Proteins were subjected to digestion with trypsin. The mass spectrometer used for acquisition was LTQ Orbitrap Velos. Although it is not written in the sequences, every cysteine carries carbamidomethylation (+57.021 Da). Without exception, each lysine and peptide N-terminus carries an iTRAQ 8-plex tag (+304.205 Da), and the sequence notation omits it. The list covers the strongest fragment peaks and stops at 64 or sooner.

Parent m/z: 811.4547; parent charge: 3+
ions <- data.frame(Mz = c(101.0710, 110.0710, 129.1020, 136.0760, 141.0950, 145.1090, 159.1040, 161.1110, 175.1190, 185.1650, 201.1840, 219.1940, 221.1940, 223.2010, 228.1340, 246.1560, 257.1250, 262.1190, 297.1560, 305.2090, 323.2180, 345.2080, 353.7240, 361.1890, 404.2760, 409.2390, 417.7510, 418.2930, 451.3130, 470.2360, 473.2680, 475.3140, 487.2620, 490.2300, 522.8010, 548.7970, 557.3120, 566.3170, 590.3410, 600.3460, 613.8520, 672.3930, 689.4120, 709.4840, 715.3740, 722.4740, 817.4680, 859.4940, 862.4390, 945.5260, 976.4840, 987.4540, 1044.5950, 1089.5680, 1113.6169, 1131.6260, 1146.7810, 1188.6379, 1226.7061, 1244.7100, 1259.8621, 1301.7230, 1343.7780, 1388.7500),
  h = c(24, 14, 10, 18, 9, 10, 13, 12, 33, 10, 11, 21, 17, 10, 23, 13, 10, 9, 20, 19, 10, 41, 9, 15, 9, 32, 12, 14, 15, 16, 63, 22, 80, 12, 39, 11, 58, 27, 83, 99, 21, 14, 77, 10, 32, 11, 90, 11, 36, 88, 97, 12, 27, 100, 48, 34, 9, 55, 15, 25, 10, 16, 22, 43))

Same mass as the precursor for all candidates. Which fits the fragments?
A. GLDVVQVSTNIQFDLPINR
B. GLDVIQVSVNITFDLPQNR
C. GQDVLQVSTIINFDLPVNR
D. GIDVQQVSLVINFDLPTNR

(D)

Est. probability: 0.99
Matched peaks: {"101.0710": "Q immonium", "175.1190": "y1", "228.1340": "internal VQ", "257.1250": "internal QQ", "262.1190": "internal NF", "470.2360": "y4-17", "475.3140": "b2", "487.2620": "y4", "490.2300": "internal INFD", "590.3410": "b3", "600.3460": "y5", "689.4120": "b4", "715.3740": "y6", "817.4680": "b5", "862.4390": "y7", "945.5260": "b6", "976.4840": "y8", "1044.5950": "b7", "1089.5680": "y9", "1113.6169": "b8-18", "1131.6260": "b8", "1188.6379": "y10", "1226.7061": "b9-18", "1244.7100": "b9", "1301.7230": "y11", "1343.7780": "b10", "1388.7500": "y12"}